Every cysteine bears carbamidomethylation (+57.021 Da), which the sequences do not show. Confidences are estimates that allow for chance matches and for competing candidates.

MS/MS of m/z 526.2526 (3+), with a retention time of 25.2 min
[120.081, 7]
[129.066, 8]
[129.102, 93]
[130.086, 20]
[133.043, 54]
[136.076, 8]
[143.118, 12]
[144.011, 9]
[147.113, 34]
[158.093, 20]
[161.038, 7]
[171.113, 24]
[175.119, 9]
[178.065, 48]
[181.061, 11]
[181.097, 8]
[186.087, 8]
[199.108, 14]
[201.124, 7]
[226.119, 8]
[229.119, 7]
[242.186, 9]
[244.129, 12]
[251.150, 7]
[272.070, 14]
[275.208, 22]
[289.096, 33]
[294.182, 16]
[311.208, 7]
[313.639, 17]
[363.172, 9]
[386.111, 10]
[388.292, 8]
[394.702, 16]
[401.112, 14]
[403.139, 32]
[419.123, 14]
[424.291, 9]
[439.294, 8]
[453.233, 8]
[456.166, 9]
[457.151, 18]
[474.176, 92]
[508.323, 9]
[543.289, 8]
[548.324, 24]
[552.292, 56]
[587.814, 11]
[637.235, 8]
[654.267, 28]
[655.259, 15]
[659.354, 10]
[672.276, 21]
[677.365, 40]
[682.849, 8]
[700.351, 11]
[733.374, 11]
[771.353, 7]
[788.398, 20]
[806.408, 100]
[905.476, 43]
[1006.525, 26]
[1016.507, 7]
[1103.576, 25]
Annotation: {"y1": 147.113, "y2": 275.208, "y3": 388.292, "y4": 548.324, "y5": 677.365, "y6": 806.408, "y7": 905.476, "y8": 1006.525, "y9": 1103.576, "y9^2": 552.292, "y10^2": 587.814, "b2": 289.096, "b3": 403.139, "b4": 474.176, "b6": 672.276, "b7": 771.353, "y1-H2O": 129.102, "y1-NH3": 130.086, "y5-H2O": 659.354, "y6-H2O": 788.398, "y6-H2O^2": 394.702, "y9-H2O^2": 543.289, "y12-NH3^2": 700.351, "b2-NH3": 272.070, "b3-NH3": 386.111, "b4-H2O": 456.166, "b4-NH3": 457.151, "b6-H2O": 654.267, "a1": 133.043, "internal NA-CO": 158.093, "internal PT-CO": 171.113, "internal PT-H2O": 181.097, "internal NA": 186.087, "internal PT": 199.108, "internal TV": 201.124, "internal VE": 229.119, "internal LK": 242.186, "internal EEC-H2O": 401.112, "internal EEC": 419.123}
Leading candidate: CQNAPTVEECLKK
Conf.: 0.99
PTMs: only the fixed ones
Share of listed intensity explained: 78%
Bond coverage: 11 of 12
Neutral mass: 1575.736 Da
Residues whose order the peaks leave open: C1-Q2

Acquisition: Source organism: Dicentrarchus labrax. The sample: material: blood serum. The enzyme used for digestion was trypsin. Mass spectrometer used: Orbitrap Exploris 480.